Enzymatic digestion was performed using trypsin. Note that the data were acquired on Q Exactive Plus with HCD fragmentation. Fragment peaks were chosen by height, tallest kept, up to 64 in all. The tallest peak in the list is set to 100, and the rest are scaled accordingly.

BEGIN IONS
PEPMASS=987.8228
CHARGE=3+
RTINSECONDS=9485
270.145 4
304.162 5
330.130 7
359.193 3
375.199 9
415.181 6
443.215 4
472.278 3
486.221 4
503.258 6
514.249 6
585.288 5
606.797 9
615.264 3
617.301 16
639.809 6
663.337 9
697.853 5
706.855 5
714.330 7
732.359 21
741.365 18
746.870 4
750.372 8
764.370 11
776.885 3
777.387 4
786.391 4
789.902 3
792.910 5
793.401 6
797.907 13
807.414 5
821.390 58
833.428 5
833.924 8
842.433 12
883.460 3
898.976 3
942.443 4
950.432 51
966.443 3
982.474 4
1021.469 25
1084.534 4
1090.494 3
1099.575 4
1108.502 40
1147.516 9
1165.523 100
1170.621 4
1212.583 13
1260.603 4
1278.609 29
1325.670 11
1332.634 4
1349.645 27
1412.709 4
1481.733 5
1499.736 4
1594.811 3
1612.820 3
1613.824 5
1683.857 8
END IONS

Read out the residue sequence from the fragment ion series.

The precursor m/z of 987.8228 at charge 3+ translates to a neutral mass of 2960.447 Da.

From the C-terminus, the y series, with water plus one proton (19.018) as its origin:
y2 304.162: +285.144 = a gap consistent with E + R, or V + W
y3 375.199: +71.037 = A
y4 503.258: +128.059 = Q
y5 617.301: +114.043 = N
y6 764.370: +147.069 = F
y7 821.390: +57.020 = G
y8 950.432: +129.042 = E
y9 1021.469: +71.037 = A
y10 1108.502: +87.033 = S
y11 1165.523: +57.021 = G
y12 1278.609: +113.086 = L/I
y13 1349.645: +71.036 = A
Delta (MH+ - last y): 1611.81 = a gap, left open

b series, N-terminal residue first, counted from a proton (1.007):
b? 330.130: +329.123 = a gap consistent with C(+125.05) + T
b? 443.215: +113.085 = L/I
b? 514.249: +71.034 = A
b? 585.288: +71.039 = A
b? 714.330: +129.042 = E
b? 1084.534: +370.204 = a gap, left open
b? 1212.583: +128.049 = Q
b? 1325.670: +113.087 = L/I
b? 1412.709: +87.039 = S
b? 1499.736: +87.027 = S
b? 1612.820: +113.084 = L/I
b? 1683.857: +71.037 = A

Partial sequence: {329.123}LAAE{370.204}QLSSLALGSAEGFNQA{285.144}. L = Leu or Ile.

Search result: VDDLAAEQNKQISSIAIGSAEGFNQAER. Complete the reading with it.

- VDD: calculated 329.122, observed 329.123
- QNK: calculated 370.196, observed 370.204
- ER: calculated 285.144, observed 285.144
Peptide mass: 2960.448 Da (calculated).

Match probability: 99%
Interpreted peaks:
304.162  y2
375.199  y3
503.258  y4
617.301  y5
764.370  y6
821.390  y7
950.432  y8
1021.469  y9
1108.502  y10
1165.523  y11
1278.609  y12
639.809  y12 2+
1349.645  y13
330.130  b3
443.215  b4
514.249  b5
585.288  b6
714.330  b7
1084.534  b10
1212.583  b11
606.797  b11 2+
1325.670  b12
663.337  b12 2+
1412.709  b13
706.855  b13 2+
1499.736  b14
750.372  b14 2+
1612.820  b15
1683.857  b16
842.433  b16 2+
898.976  b17 2+
1090.494  y10-H2O
1147.516  y11-H2O
1260.603  y12-H2O
697.853  b13-H2O 2+
1481.733  b14-H2O
741.365  b14-H2O 2+
1594.811  b15-H2O
797.907  b15-H2O 2+
833.428  b16-H2O 2+
833.924  b16-NH3 2+
359.193  int(SSIA)
415.181  int(DDLA)
1613.824  b15 M+1